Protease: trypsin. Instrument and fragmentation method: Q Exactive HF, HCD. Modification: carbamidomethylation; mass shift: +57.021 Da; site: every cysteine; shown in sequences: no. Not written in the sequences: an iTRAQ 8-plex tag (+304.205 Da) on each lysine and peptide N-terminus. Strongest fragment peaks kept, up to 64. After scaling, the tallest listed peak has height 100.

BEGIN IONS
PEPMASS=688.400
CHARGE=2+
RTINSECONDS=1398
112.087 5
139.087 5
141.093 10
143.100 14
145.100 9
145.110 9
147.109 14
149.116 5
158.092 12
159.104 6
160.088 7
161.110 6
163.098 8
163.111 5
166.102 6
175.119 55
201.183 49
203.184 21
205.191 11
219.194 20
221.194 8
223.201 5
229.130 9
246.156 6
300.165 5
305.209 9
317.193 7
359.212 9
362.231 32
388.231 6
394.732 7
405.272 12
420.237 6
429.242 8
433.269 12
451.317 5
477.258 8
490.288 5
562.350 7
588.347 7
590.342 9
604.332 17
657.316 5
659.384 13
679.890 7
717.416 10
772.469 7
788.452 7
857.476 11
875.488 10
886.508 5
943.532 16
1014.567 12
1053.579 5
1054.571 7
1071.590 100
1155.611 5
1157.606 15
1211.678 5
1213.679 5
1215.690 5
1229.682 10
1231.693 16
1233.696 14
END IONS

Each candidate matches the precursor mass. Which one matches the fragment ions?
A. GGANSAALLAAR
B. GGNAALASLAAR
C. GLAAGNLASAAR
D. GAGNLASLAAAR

The answer is D, GAGNLASLAAAR. The number of matched b and y ions is 9 for A, 9 for B, 7 for C and 17 for D.

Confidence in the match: secure, 99%
Ion assignments:
175.119	y1
246.156	y2
317.193	y3
388.231	y4
588.347	y6
659.384	y7
772.469	y8
886.508	y9
943.532	y10
1014.567	y11
362.231	b1
433.269	b2
490.288	b3
604.332	b4
717.416	b5
788.452	b6
875.488	b7
158.092	y1-NH3
229.130	y2-NH3
300.165	y3-NH3
857.476	b7-H2O
405.272	a2
679.890	parent-NH3++
112.087	imm. R-NH3